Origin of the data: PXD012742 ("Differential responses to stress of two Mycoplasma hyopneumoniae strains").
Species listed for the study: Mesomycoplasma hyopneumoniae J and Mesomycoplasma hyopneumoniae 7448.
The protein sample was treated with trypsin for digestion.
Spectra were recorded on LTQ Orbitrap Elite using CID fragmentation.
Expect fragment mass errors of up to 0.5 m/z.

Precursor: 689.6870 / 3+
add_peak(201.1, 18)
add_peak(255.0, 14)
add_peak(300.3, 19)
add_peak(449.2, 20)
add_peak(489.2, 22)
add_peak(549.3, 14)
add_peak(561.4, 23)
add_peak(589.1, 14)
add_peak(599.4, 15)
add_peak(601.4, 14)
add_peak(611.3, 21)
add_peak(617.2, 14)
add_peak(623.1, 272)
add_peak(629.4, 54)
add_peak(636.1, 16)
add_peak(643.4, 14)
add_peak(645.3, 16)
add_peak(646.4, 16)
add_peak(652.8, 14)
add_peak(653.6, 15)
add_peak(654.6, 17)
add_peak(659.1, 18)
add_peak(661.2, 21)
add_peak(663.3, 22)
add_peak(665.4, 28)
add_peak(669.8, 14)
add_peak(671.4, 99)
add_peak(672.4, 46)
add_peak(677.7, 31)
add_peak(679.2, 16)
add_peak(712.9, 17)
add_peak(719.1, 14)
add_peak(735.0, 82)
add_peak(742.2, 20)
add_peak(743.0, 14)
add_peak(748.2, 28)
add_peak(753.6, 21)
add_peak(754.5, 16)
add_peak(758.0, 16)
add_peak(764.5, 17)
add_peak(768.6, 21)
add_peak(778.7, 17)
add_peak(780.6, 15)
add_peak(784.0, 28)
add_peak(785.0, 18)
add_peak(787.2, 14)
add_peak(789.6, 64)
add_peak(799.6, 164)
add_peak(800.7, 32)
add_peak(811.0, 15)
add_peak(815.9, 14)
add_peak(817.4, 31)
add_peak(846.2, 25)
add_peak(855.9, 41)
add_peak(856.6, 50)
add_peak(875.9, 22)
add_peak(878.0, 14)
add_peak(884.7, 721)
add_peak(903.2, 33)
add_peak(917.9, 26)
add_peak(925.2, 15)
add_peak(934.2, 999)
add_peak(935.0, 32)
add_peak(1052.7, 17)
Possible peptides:
* SLVGLESTIDEIFDHTYK: very likely, 90%
PTMs: none; Theoretical neutral mass: 2066.0208 Da; Error: +8.9 ppm; Bonds covered: 7 of 17; Observed mass: 2066.039 Da
Ions assigned:
add_peak(201.1, 18) ?
add_peak(255.0, 14) ?
add_peak(300.3, 19) ?
add_peak(449.2, 20) ?
add_peak(489.2, 22) ?
add_peak(549.3, 14) ?
add_peak(561.4, 23) ?
add_peak(589.1, 14) ?
add_peak(599.4, 15) ?
add_peak(601.4, 14) ?
add_peak(611.3, 21) ?
add_peak(617.2, 14) ?
add_peak(623.1, 272) y16(3+)
add_peak(629.4, 54) b12(2+)
add_peak(636.1, 16) ?
add_peak(643.4, 14) ?
add_peak(645.3, 16) ?
add_peak(646.4, 16) ?
add_peak(652.8, 14) ?
add_peak(653.6, 15) ?
add_peak(654.6, 17) ?
add_peak(659.1, 18) ?
add_peak(661.2, 21) ?
add_peak(663.3, 22) y5
add_peak(665.4, 28) ?
add_peak(669.8, 14) ?
add_peak(671.4, 99) ?
add_peak(672.4, 46) ?
add_peak(677.7, 31) ?
add_peak(679.2, 16) ?
add_peak(712.9, 17) ?
add_peak(719.1, 14) ?
add_peak(735.0, 82) y12(2+)
add_peak(742.2, 20) ?
add_peak(743.0, 14) ?
add_peak(748.2, 28) ?
add_peak(753.6, 21) ?
add_peak(754.5, 16) ?
add_peak(758.0, 16) ?
add_peak(764.5, 17) ?
add_peak(768.6, 21) ?
add_peak(778.7, 17) ?
add_peak(780.6, 15) ?
add_peak(784.0, 28) ?
add_peak(785.0, 18) ?
add_peak(787.2, 14) ?
add_peak(789.6, 64) ?
add_peak(799.6, 164) y13(2+)
add_peak(800.7, 32) ?
add_peak(811.0, 15) ?
add_peak(815.9, 14) ?
add_peak(817.4, 31) ?
add_peak(846.2, 25) ?
add_peak(855.9, 41) y14(2+)
add_peak(856.6, 50) ?
add_peak(875.9, 22) ?
add_peak(878.0, 14) ?
add_peak(884.7, 721) y15(2+)
add_peak(903.2, 33) ?
add_peak(917.9, 26) ?
add_peak(925.2, 15) ?
add_peak(934.2, 999) y16(2+)
add_peak(935.0, 32) ?
add_peak(1052.7, 17) ?